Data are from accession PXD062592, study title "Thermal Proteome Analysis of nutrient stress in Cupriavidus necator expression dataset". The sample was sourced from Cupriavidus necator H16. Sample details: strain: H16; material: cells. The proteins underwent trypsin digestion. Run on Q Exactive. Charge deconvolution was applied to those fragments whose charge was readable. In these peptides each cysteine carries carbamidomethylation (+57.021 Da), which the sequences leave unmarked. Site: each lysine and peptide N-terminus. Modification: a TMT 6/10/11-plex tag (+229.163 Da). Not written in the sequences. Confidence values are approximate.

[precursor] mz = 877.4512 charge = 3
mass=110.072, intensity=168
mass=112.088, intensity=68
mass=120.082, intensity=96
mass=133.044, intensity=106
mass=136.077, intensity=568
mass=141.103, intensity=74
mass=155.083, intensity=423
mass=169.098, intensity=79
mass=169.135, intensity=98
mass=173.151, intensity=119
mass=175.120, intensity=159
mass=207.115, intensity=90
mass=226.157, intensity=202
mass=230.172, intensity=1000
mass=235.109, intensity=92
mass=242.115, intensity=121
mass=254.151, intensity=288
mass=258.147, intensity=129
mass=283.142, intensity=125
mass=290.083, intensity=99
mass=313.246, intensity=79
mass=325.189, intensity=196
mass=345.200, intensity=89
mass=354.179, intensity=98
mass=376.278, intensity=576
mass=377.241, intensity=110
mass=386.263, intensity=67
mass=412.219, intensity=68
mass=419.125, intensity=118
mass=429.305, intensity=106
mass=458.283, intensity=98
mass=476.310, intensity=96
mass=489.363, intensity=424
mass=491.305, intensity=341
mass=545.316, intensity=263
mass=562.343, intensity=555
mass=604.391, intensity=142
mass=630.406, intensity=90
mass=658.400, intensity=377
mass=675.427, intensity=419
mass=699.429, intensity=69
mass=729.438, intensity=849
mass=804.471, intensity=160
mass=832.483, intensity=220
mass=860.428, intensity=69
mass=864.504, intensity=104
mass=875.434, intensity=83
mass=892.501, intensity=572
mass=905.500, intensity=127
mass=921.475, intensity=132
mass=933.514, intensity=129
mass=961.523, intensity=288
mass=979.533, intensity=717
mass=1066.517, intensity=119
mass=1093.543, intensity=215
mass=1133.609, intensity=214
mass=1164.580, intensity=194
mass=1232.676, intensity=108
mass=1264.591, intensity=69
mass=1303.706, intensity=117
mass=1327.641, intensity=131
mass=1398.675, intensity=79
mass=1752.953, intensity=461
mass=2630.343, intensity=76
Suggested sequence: DLSLAYSPGVAYACEEIAKD 99%
Chemical formula: C111[13C]8H186N24[15N]2O38S | Calculated mass: 2629.3351 Da | Share of listed intensity explained: 68% | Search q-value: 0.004 | Source protein: Malic enzyme (NADP) (maeB, Q0KCX7) | Position in protein: 50-69 | Taxon: Cupriavidus necator | Precursor neutral mass: 2629.332 Da | Specificity: one end was not made by the enzyme | Residues whose order the peaks leave open: P8-G9, K19-D20
Identified fragments:
230.172 tag ion
729.438 b5
979.533 b7
892.501 b6
136.077 imm(Y)
562.343 y3
155.083 internal PG
675.427 y4
658.400 b4
491.305 y2
254.151 internal PGV
961.523 b7-H2O
545.316 b3
1093.543 y7
1133.609 b9
325.189 internal PGVA
1164.580 y8
804.471 y5
1327.641 y9
933.514 y6
242.115 internal SPG
419.125 internal CEE
1303.706 b11
1232.676 b10
429.305 internal AK
133.044 imm(C(cam))
864.504 a6
290.083 internal CE
458.283 b2
235.109 internal AY
207.115 internal AY-CO
630.406 a4
345.200 b1
1398.675 y10
2630.343 precursor